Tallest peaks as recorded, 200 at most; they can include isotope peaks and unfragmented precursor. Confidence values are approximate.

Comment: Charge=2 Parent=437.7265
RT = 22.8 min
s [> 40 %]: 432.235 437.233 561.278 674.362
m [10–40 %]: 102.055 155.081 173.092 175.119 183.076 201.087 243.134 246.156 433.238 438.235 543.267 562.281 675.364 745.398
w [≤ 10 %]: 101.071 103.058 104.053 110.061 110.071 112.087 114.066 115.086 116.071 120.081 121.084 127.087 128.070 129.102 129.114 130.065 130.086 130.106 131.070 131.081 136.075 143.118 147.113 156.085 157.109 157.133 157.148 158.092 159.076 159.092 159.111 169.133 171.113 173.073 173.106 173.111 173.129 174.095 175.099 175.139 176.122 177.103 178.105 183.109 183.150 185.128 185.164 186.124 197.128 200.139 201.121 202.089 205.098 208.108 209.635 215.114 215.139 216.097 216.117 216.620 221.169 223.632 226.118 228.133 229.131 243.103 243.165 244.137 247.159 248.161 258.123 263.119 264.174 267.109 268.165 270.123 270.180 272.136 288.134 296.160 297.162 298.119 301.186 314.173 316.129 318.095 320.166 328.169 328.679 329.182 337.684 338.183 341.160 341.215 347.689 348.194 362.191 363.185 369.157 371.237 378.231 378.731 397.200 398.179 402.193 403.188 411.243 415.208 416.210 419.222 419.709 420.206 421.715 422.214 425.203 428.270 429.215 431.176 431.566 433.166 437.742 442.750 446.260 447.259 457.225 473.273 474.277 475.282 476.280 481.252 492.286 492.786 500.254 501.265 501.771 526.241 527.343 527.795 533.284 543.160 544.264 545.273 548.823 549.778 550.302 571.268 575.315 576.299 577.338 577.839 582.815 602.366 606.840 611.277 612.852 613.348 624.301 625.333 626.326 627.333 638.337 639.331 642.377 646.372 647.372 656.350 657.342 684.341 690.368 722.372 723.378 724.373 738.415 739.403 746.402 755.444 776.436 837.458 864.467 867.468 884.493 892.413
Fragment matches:
102.055  a1
103.058  a1 13C
112.087  imm(R-NH3)
129.114  imm(R)
157.109  y1-H2O
157.133  internal AL-CO
158.092  y1-NH3
159.092  imm(W)
173.092  a2
175.119  y1
176.122  y1 13C
183.076  b2-H2O
185.128  internal AL
201.087  b2
202.089  b2 13C
215.139  internal LE-CO
229.131  y2-NH3
243.134  internal LE
244.137  internal LE 13C
246.156  y2
247.159  y2 13C
258.123  internal WA
272.136  y4-H2O++
288.134  internal EW-CO
296.160  b3-H2O
297.162  b3-H2O 13C
298.119  internal EW-H2O
314.173  b3
316.129  internal EW
328.679  y5-H2O++
337.684  y5++
338.183  y5++ 13C
415.208  y3-NH3
416.210  y3-NH3 13C
425.203  b4-H2O
429.215  p-NH3++
432.235  y3
433.238  y3 13C
500.254  internal ALEW
543.267  y4-H2O
561.278  y4
562.281  y4 13C
611.277  b5-H2O
656.350  y5-H2O
657.342  y5-NH3
674.362  y5
675.364  y5 13C
745.398  y6
746.402  y6 13C
Proposed sequence: EALEWAR, 99%
Monoisotopic mass: 873.4345 Da | Matched intensity: 62% | Cleavages seen: 6 of 6 | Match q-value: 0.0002 | Source protein: Signal recognition particle protein (ffh, B2UPS9) | Residues: 172-178 | Protein's organism: Akkermansia muciniphila | Stretches of unproven order: none
Looks chimeric with: SAGIVELDVPRR [z=3] - b2 159.076, b3 216.097, b4 329.182, y3 428.270, y4 527.343, y7 884.493

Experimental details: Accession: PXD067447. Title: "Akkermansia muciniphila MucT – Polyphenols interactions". Sample species: Akkermansia muciniphila ATCC BAA-835. The sample: strain: MucT (ATCC BAA-835); material: cells; medium: basal medium; treatment: vehicle control; time: 21 h. Enzyme used for proteolysis: trypsin. Mass spectrometer Orbitrap Exploris 480, fragmentation HCD.